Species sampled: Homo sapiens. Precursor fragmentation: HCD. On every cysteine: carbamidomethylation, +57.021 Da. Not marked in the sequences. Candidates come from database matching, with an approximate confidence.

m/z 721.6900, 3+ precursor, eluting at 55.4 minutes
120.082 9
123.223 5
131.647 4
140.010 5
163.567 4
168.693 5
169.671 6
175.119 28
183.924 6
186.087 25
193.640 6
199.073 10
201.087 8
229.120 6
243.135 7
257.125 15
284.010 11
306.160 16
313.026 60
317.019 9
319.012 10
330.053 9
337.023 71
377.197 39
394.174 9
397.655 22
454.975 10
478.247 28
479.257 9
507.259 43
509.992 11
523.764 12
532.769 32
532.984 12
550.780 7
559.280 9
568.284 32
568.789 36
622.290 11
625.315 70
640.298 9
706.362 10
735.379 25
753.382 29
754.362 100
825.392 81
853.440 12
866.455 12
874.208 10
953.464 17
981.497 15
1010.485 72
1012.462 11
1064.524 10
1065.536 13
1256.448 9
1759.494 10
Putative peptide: EPANLDILDTAGQAEFTAMR 0.99
Monoisotopic mass: 2162.0314 Da; Share of listed intensity explained: 59%; Bonds covered: 13 of 19; Taxon: Homo sapiens; Neutral mass: 2162.048 Da; Residues whose order the peaks leave open: E1-D6, T10-A11
Peak annotations: 175.12 y1 | 306.16 y2 | 377.20 y3 | 478.25 y4 | 625.32 y5 | 754.36 y6 | 825.39 y7 | 953.46 y8 | 1010.49 y9 | 640.30 b6 | 753.38 b7 | 866.46 b8 | 981.50 b9 | 394.17 b4-H2O | 507.26 b5-H2O | 622.29 b6-H2O | 735.38 b7-H2O | 1064.52 b10-H2O | 1065.54 b10-NH3 | 186.09 internal-AN | 201.09 internal-AE | 229.12 internal-LD | 257.13 internal-AGQ | 120.08 immonium F